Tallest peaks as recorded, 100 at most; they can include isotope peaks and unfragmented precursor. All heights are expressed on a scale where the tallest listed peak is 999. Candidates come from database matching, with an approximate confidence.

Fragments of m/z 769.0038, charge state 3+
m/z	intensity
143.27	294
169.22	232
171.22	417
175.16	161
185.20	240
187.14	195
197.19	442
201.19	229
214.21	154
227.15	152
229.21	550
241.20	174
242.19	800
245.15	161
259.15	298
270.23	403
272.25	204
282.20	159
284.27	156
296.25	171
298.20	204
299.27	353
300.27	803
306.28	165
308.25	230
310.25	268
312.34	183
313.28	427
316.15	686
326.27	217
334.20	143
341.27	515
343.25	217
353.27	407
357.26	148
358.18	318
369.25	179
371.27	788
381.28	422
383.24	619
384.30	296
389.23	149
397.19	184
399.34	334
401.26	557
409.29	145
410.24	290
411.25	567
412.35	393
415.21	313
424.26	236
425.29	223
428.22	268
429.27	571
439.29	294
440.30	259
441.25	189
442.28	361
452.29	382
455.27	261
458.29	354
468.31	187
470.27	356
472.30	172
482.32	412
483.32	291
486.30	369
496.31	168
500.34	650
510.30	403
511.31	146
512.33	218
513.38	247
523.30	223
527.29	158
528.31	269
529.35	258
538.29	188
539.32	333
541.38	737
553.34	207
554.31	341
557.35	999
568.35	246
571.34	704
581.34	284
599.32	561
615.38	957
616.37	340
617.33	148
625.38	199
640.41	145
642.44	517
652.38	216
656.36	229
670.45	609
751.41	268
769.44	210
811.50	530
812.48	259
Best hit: ASNPSVSMDMDEDDPVPEITR (prob. 90%)
Molecular formula: C93H149N25O39S2 | Explained intensity: 9% | Bonds covered: 5 of 20 | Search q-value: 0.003 | From protein: vesicle-fusing ATPase (409377, A0A7M7GVC8) | Residues: 711-731
Assignments: 175.16 y1+, 389.23 y3+, 615.38 y5+, 811.50 y7+, 568.35 b11++, 538.29 b6-H2O+, 245.15 a3+, 616.37 y5+ isotope, 812.48 y7+ isotope

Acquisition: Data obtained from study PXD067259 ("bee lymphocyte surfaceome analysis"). Organism of origin: Apis mellifera. Sample details: material: hemocytes; extract: cell-surface tryptic shaving peptides. The protein sample was treated with trypsin for digestion. Fragmentation by HCD; spectra measured on Orbitrap Exploris 240. MS2 resolution: low (0.5 m/z tolerance).